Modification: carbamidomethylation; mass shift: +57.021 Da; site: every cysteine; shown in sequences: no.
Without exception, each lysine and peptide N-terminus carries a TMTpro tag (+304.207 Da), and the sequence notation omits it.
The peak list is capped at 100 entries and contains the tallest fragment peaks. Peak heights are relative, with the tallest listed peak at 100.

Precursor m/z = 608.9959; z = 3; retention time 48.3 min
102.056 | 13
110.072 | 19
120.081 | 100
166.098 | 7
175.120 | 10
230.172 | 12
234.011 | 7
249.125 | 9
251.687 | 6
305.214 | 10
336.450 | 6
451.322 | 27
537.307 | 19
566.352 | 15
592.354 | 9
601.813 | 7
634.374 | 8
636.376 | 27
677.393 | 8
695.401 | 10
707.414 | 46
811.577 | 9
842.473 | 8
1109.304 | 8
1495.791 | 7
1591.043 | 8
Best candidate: MTVAFEFEDK (confidence 99%)
Modified residues: only the fixed ones; Molecular formula: C71[13C]14H131N13[15N]4O24S; Error: +1.9 ppm; Cleavages seen: 7 of 9; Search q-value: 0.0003; Organism: Mus musculus; Residues the ladder does not order: M1-T2, F5-E6
Assigned peaks: imm E (102.056); imm F (120.081); y1 (451.322); b2 (537.307); y2 (566.352); b3 (636.376); y3-H2O (677.393); y3 (695.401); b4 (707.414); y4 (842.473)

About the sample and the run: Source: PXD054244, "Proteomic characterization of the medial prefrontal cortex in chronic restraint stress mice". Sample species: Mus musculus. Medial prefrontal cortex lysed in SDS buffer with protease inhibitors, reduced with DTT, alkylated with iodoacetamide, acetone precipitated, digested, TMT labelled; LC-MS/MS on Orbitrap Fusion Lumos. Sample details: material: medial prefrontal cortex. Cleaved with trypsin. Instrument | Orbitrap Fusion Lumos.